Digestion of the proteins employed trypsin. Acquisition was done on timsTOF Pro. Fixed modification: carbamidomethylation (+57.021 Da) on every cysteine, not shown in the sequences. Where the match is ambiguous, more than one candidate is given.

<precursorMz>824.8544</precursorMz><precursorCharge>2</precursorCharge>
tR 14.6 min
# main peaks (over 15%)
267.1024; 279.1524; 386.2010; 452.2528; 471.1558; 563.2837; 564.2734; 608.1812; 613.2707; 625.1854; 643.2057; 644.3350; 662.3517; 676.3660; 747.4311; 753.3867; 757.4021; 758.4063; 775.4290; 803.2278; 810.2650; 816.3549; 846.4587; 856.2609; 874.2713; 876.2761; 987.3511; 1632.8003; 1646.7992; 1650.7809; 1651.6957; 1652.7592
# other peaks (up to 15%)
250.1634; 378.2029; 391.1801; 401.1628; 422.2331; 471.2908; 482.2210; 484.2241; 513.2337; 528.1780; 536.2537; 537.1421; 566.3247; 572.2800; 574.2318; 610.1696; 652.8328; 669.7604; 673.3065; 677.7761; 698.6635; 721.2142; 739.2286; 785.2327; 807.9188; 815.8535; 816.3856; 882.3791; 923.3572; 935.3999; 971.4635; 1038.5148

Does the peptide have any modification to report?
Yes. Mods: oxidation on M13 and oxidation on M15.

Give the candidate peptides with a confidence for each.
YITGQVIACDGGM(+15.99)TM(+15.99) [0.99]

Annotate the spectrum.
y2 = 267.1024, y4 = 471.1558, y5 = 528.1780, y6 = 643.2057, y7 = 803.2278, y8 = 874.2713, y9 = 987.3511, b3 = 378.2029, b5 = 563.2837, b6 = 662.3517, b7 = 775.4290, b8 = 846.4587, y6-H2O = 625.1854, y7-H2O = 785.2327, y8-H2O = 856.2609, y9-CH4SO = 923.3572, b6-H2O = 644.3350, b7-NH3 = 758.4063, prec-H2O²⁺ = 815.8535, prec-NH3²⁺ = 816.3549, internal-TGQV = 386.2010

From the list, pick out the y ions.
y2, y4, y5, y6, y7, y8 and y9.

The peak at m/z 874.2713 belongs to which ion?
The ion at m/z 874.2713 is y8, corresponding to the last 8 residues (ACDGGMTM), charge 1+.

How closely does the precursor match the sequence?
The calculated value is m/z 824.8544, and the resulting error is 0.0 ppm.